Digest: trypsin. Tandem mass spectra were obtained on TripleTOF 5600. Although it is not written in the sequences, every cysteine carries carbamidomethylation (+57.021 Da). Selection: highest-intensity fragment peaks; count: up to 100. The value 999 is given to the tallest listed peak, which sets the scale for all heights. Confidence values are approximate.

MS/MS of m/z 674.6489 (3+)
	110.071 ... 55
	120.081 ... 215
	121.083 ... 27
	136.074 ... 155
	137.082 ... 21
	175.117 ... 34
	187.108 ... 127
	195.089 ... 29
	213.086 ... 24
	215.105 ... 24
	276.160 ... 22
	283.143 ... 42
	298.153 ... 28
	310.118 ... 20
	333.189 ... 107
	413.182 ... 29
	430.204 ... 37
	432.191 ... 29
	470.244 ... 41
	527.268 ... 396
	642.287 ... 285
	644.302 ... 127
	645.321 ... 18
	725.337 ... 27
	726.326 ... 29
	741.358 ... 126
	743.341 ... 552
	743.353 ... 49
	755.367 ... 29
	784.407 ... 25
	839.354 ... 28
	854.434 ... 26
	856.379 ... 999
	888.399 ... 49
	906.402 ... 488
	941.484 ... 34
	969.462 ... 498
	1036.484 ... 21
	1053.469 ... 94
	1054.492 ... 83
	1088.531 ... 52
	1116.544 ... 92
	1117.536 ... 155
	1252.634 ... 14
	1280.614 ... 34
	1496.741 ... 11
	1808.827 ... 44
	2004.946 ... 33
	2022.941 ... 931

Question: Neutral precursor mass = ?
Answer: 2020.925 Da, found by subtracting 1.00728 from the m/z and multiplying the difference by 3.

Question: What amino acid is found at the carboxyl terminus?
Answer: Arginine, written R.

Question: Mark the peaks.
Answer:
mz,ion
110.071,imm. H
120.081,imm. F
121.083,imm. F+i
136.074,imm. Y
175.117,y1
187.108,a2
195.089,internal-GH
213.086,internal-DP
215.105,b2
333.189,y3
430.204,internal-GTRD
470.244,y4
527.268,y5
642.287,y6
644.302,b6
725.337,y7-H2O
726.326,y7-NH3
741.358,b7
743.341,y7
839.354,b8-NH3
856.379,b8
888.399,y8-H2O
906.402,y8
969.462,b9
1053.469,y9
1088.531,a10
1116.544,b10

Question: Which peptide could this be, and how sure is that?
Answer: DVGTRDPDIFYTDGHGTR [0.99]

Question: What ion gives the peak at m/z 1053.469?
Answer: m/z 1053.469 is identified as y9, representing the last 9 residues (FYTDGHGTR), charge 1+.

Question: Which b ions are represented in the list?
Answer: b2, b6, b7, b8, b9 and b10.

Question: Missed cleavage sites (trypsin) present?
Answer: 1 missed, following R5.

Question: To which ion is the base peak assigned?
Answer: Peak m/z 856.379 -> b8: the first 8 residues (DVGTRDPD), charge 1+.